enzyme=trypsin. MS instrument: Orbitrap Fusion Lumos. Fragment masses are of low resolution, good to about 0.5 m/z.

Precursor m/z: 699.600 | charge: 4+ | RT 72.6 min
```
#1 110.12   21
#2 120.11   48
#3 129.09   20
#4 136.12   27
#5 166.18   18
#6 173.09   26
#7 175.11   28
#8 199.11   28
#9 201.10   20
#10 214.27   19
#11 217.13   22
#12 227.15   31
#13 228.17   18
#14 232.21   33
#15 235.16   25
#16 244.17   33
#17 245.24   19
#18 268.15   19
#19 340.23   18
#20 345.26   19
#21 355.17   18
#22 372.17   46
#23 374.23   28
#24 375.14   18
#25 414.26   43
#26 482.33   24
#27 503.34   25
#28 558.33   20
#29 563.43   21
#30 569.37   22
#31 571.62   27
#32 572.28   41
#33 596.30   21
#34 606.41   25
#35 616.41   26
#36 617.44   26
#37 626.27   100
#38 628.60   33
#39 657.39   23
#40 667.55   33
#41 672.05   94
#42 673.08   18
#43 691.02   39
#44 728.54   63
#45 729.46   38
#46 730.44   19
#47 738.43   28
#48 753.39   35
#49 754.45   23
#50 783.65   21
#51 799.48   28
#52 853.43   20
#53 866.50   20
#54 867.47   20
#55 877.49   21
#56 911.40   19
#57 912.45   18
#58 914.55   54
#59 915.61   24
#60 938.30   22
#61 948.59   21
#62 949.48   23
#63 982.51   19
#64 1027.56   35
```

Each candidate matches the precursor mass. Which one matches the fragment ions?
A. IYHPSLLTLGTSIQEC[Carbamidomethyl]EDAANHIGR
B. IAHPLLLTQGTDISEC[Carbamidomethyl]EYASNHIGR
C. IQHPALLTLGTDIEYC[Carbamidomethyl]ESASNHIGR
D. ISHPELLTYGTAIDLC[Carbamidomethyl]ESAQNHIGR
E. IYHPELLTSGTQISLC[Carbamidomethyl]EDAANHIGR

Best fit: E

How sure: 0.99
Identified fragments: 175.11 y1, 232.21 y2, 345.26 y3, 482.33 y4, 596.30 y5, 667.55 y6, 738.43 y7, 853.43 y8, 982.51 y9, 628.60 y11(2+), 672.05 y12(2+), 728.54 y13(2+), 414.26 b3, 753.39 b6, 866.50 b7, 110.12 imm. H, 136.12 imm. Y